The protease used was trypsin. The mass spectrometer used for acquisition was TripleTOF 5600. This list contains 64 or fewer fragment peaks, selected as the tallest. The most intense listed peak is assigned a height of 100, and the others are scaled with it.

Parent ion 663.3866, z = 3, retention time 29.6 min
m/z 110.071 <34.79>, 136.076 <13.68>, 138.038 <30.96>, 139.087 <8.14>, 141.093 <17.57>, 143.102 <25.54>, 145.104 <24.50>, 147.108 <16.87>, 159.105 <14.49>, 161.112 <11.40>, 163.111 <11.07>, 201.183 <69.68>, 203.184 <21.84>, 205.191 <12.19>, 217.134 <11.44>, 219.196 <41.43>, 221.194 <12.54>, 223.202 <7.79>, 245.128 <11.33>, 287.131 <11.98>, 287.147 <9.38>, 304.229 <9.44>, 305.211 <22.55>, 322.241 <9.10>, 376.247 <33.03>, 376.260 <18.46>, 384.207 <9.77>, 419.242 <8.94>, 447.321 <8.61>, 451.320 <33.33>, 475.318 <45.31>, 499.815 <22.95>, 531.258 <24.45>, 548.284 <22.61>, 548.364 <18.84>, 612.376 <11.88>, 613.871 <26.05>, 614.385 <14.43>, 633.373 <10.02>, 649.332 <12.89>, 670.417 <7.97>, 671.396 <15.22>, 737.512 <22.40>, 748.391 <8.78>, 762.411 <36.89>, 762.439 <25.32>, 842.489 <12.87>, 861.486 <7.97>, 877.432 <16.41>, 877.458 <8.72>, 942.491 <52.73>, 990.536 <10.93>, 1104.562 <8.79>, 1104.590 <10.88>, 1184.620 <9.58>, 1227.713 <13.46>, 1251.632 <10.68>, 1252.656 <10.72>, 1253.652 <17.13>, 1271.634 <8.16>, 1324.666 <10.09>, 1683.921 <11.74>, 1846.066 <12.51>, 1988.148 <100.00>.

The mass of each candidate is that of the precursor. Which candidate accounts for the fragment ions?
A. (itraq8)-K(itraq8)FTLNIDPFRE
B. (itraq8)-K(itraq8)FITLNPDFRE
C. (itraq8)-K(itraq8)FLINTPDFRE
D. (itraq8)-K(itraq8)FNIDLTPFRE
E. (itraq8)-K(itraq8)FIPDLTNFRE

Choose D, (itraq8)-K(itraq8)FNIDLTPFRE.

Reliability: 0.99
Peaks accounted for: y4 548.28 | y5 649.33 | y6 762.41 | y7 877.43 | y8 990.54 | y9 1104.56 | y10 1251.63 | b1 737.51 | b3²⁺ 499.82 | b5²⁺ 613.87 | b6²⁺ 670.42 | y2-NH3 287.13 | y4-NH3 531.26 | precursor 1988.15 | whole tag 305.21